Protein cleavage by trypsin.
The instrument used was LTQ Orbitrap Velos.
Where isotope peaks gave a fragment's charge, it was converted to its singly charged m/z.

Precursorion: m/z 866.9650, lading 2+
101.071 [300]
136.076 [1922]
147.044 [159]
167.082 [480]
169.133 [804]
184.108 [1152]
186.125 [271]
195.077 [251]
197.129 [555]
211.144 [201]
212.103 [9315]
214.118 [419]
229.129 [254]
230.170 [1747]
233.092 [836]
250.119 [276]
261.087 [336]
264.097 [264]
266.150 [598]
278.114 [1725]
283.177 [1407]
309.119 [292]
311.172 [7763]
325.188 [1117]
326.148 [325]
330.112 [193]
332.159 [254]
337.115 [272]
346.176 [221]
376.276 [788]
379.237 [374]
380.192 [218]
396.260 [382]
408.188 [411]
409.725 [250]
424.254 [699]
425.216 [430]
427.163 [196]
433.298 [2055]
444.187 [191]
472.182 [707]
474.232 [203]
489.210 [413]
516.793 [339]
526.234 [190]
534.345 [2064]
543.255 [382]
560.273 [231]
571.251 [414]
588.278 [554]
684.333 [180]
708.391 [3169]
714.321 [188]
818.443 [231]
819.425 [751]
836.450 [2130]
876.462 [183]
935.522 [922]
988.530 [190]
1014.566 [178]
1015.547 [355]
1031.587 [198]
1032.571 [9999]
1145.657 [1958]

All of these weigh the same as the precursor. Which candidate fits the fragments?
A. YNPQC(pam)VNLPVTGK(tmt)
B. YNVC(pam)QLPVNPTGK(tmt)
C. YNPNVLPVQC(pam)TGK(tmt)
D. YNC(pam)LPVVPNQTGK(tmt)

Pick C, YNPNVLPVQC(pam)TGK(tmt).

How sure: 99%
Fragment ions: 101.071 [imm(Q)] | 136.076 [imm(Y)] | 169.133 [PV-CO internal] | 184.108 [NP-CO internal] | 186.125 [NV-CO internal] | 197.129 [PV internal] | 211.144 [LP internal] | 212.103 [NP internal] | 214.118 [NV internal] | 230.170 [whole tag] | 250.119 [a2] | 261.087 [b2-NH3] | 278.114 [b2] | 311.172 [PNV internal] | 325.188 [PVQ internal] | 326.148 [NPN internal] | 376.276 [y1] | 424.254 [PNVL internal] | 425.216 [NPNV internal] | 433.298 [y2] | 472.182 [b4-NH3] | 489.210 [b4] | 516.793 [y7 2+] | 534.345 [y3] | 571.251 [b5-NH3] | 588.278 [b5] | 684.333 [b6-NH3] | 708.391 [y4] | 818.443 [y5-H2O] | 819.425 [y5-NH3] | 836.450 [y5] | 935.522 [y6] | 1014.566 [y7-H2O] | 1015.547 [y7-NH3] | 1032.571 [y7] | 1145.657 [y8]